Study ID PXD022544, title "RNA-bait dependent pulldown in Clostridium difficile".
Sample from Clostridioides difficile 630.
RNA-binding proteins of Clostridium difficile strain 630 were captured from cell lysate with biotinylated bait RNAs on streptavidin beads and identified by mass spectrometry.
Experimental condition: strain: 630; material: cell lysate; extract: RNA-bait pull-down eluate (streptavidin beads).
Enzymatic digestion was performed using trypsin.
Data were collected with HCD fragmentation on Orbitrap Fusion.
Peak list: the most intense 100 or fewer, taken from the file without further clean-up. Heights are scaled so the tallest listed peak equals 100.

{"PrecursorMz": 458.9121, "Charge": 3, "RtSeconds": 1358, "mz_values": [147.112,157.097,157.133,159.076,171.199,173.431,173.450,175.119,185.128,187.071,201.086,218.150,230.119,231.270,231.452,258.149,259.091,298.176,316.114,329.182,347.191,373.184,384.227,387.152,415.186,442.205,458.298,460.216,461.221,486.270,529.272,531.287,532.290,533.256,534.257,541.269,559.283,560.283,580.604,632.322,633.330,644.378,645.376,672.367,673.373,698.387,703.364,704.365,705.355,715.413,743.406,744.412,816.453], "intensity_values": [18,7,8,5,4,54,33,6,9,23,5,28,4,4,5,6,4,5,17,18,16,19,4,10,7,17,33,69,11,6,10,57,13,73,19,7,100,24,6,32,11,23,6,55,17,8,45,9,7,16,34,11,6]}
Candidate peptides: {"RTDSVLAVGEEAK": "99%"}
Modified residues: none
Chemical formula: C57H99N17O22
Theoretical neutral mass: 1373.7151 Da
Share of listed intensity explained: 70%
Protein's organism: Clostridioides difficile
Order not shown by the fragments: R1-D3, S4-V5, G9-E10
Fragment matches: 147.112 y(1), 157.097 internal VG, 157.133 internal LA-28, 159.076 internal GE-28, 185.128 internal LA, 187.071 internal GE, 201.086 internal EA, 218.150 y(2), 259.091 internal EE, 316.114 internal GEE, 329.182 y(3)-18, 347.191 y(3), 373.184 b(3), 387.152 internal GEEA, 442.205 b(4)-18, 531.287 a(5), 532.290 a(5) iso1, 533.256 y(5), 534.257 y(5) iso1, 541.269 b(5)-18, 559.283 b(5), 560.283 b(5) iso1, 632.322 y(6), 633.330 y(6) iso1, 672.367 b(6), 673.373 b(6) iso1, 703.364 y(7), 704.365 y(7) iso1, 715.413 a(7), 743.406 b(7), 744.412 b(7) iso1, 816.453 y(8)